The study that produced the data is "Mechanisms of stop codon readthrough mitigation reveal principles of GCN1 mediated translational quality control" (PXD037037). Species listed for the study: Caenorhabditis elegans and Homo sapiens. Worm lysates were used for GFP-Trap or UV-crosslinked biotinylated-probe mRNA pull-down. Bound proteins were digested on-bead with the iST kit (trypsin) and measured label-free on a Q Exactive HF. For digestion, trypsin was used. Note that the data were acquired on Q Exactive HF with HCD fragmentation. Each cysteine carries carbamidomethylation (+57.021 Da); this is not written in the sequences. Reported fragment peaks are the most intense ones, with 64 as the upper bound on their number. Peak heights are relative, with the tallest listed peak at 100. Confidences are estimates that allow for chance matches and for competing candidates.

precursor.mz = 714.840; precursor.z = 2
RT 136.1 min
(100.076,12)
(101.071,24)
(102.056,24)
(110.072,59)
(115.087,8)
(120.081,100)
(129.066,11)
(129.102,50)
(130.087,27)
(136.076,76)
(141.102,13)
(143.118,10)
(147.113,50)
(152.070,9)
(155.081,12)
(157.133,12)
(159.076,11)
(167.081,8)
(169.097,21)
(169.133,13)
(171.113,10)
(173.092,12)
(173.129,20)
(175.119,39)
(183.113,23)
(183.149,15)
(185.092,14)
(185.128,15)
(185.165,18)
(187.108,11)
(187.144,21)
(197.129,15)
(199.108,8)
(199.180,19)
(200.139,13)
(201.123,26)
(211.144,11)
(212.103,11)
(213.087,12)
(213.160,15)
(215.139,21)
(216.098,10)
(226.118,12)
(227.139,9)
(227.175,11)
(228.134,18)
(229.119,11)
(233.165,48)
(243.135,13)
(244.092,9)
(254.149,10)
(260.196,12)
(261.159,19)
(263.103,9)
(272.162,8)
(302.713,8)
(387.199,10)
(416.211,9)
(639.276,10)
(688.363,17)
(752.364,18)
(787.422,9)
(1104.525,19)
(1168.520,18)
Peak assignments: 175.119 [y1 +R], 639.276 [y5], 752.364 [y6 +L], 1168.520 [y10], 261.159 [b2 +LF], 688.363 [y6-CH4SO], 1104.525 [y10-CH4SO], 233.165 [a2], 102.056 [imm. E], 120.081 [imm. F]
Peptide call: LFDSDVLESM[Oxidation]TR
Probability: 90%
Mods: oxidation on M10; Molecular formula: C60H97N15O23S; Calculated monoisotopic mass: 1427.6602 Da; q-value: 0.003; From protein: Fatty acid 2-hydroxylase (fath-1, Q9XVS0); Residues: 115-126; Protein's organism: Caenorhabditis elegans; Order taken from the database: L1-F2, D3-V6, E8-T11